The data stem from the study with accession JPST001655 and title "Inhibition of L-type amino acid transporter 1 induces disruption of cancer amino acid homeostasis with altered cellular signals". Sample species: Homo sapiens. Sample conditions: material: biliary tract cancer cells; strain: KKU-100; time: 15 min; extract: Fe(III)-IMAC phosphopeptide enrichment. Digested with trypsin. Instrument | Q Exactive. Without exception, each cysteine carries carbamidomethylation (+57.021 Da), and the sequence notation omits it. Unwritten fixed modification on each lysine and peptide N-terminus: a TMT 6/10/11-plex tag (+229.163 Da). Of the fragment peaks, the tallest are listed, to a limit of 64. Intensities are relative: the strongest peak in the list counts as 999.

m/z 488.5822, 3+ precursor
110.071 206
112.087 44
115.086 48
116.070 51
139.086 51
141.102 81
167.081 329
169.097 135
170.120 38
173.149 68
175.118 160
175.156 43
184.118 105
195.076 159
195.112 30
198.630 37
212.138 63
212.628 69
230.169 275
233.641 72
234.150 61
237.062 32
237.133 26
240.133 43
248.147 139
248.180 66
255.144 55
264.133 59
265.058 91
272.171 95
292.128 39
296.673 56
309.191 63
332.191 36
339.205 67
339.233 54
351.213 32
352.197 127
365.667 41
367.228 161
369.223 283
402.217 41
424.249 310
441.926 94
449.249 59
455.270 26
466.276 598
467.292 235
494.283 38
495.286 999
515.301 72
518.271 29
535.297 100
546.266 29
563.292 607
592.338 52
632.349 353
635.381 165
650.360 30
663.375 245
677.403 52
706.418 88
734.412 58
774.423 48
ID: HGAPAAPS(ph)PPPR, probability 0.99
PTMs: phosphorylation on S8
Monoisotopic mass: 1462.7285 Da
Backbone bonds with an ion: 10 of 11
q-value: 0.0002
Species: Homo sapiens
Measured neutral mass: 1462.725 Da
Identified fragments: imm(H) at 110.071, imm(R-NH3) at 112.087, internal-AP-CO at 141.102, internal-AP at 169.097, y1+ at 175.118, b1++ at 184.118, internal-PP at 195.112, b2++ at 212.628, cleaved tag at 230.169, y4++ at 233.641, internal-PS(ph)-CO at 237.062, internal-APA at 240.133, b3++ at 248.147, y2-NH3+ at 255.144, internal-PS(ph) at 265.058, y2+ at 272.171, b4++ at 296.673, b5++ at 332.191, a1+ at 339.233, y3-H2O+ at 351.213, y3-NH3+ at 352.197, y6++ at 365.667, b1+ at 367.228, y3+ at 369.223, b2+ at 424.249, y4-NH3+ at 449.249, y4+ at 466.276, a3+ at 467.292, b3+ at 495.286, y5-H3PO4+ at 535.297, b4+ at 592.338, y6-H3PO4+ at 632.349, a5+ at 635.381, b5+ at 663.375, a6+ at 706.418, b6+ at 734.412, y8-H3PO4+ at 774.423